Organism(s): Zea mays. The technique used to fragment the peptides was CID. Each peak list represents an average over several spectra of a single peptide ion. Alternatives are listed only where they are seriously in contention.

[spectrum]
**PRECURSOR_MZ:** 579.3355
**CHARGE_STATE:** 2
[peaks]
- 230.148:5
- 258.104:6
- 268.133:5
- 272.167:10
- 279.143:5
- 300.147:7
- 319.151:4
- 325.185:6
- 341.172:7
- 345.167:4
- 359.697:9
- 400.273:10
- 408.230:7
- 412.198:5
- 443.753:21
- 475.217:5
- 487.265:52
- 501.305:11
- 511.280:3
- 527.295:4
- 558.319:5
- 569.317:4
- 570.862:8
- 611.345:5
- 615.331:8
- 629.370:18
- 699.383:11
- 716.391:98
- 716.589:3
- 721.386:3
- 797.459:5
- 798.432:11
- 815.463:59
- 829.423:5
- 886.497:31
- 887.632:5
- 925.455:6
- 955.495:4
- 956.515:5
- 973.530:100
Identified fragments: 400.27 is y3+ +KPR | 501.31 is y4+ +T | 629.37 is y5+ +Q | 716.39 is y6+ +S | 815.46 is y7+ +V | 408.23 is y7++ | 973.53 is y9+ +SA | 487.27 is y9++ | 272.17 is b3+ +AIS | 886.50 is b9+ | 443.75 is b9++ | 611.35 is y5-H2O+ | 699.38 is y6-NH3+ | 797.46 is y7-H2O+ | 798.43 is y7-NH3+ | 955.50 is y9-H2O+ | 956.52 is y9-NH3+ | 325.19 is b4-H2O+ | 511.28 is b6-H2O+ | 230.15 is TK internal | 345.17 is SAVS internal
Best match: AISAVSQTKPR
Probability correct: 0.99
Elemental formula: C49H88N16O16
Calculated monoisotopic mass: 1156.6564 Da
Matched intensity: 82%
Residues the ladder does not order: A1-I2, P10-R11